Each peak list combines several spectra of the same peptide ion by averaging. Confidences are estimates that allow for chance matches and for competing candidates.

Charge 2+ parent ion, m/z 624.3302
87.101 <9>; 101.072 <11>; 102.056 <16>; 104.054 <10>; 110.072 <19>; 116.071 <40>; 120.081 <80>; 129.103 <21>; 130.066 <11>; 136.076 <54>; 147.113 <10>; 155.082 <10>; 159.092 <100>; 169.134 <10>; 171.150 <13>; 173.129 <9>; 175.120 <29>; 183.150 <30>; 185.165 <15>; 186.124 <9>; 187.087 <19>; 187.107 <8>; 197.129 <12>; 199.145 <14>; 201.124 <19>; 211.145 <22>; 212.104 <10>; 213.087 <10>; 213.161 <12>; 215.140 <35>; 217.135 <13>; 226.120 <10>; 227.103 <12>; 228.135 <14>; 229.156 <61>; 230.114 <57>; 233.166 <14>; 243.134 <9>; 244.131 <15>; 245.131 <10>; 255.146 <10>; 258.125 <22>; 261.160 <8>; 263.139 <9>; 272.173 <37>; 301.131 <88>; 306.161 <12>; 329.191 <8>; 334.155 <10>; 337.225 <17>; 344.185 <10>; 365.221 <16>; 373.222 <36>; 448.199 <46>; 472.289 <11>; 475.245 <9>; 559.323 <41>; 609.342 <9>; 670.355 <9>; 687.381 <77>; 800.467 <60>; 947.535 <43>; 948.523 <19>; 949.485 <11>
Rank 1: (carb)-AWFIQSVTPR
P(correct): 99%
Calculated monoisotopic mass: 1246.6459 Da
Share of listed intensity explained: 52%
Bonds covered: 8 of 9
Organism: Escherichia coli
Identified fragments: 101.07 -> immonium Q, 120.08 -> immonium F, 159.09 -> immonium W, 173.13 -> VT-CO internal, 175.12 -> y1, 187.11 -> SV internal, 201.12 -> VT internal, 233.17 -> FI-CO internal, 255.15 -> y2-NH3, 261.16 -> FI internal, 272.17 -> y2, 301.13 -> b2, 306.16 -> WF-CO internal, 334.16 -> WF internal, 373.22 -> y3, 448.20 -> b3, 472.29 -> y4, 559.32 -> y5, 670.36 -> y6-NH3, 687.38 -> y6, 800.47 -> y7, 947.54 -> y8, 948.52 -> y8 13C

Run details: This one is from Escherichia coli. Fragmentation mode: HCD.